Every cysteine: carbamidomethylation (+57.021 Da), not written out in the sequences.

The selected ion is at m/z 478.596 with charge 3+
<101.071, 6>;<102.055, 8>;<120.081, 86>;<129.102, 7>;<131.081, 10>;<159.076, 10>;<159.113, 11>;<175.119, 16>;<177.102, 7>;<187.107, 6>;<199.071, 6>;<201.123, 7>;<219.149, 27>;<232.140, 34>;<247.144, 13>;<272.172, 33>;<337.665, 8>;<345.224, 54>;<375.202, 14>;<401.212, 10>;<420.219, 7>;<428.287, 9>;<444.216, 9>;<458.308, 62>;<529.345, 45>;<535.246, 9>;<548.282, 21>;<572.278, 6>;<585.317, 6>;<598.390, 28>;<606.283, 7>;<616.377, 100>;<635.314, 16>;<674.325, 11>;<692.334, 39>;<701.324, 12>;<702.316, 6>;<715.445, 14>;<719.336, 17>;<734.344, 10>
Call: FVQAGSEVSALLGR
Match probability: 99%
Also possible: none found
Theoretical neutral mass: 1432.7674 Da
Explained intensity: 67%
Bond coverage: 9 of 13
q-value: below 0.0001
Order taken from the database: F1-V2, A4-E7
What each peak is:
mz,ion
616.377,y6
120.081,immonium F
458.308,y4
345.224,y3
529.345,y5
232.140,y2
219.149,a2
719.336,b7
175.119,y1
375.202,b3
715.445,y7
247.144,b2
701.324,b7-18
131.081,int SA-28
159.076,int SA
102.055,immonium E
101.071,immonium Q
572.278,b6-18
585.317,y12-18^2
Apparently also in the isolation window: SVITTVVGAADSASR, charge 3, m/z 478.59; its peaks: b2 187.107, y4 420.219, y5 535.246, y6 606.283, y8 734.344

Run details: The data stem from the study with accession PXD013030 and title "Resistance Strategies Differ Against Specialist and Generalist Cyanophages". Conditions of this sample: organism: Synechococcus; treatment: cyanophage infection. Protease: trypsin. The instrument was Q Exactive, and the fragmentation method was HCD.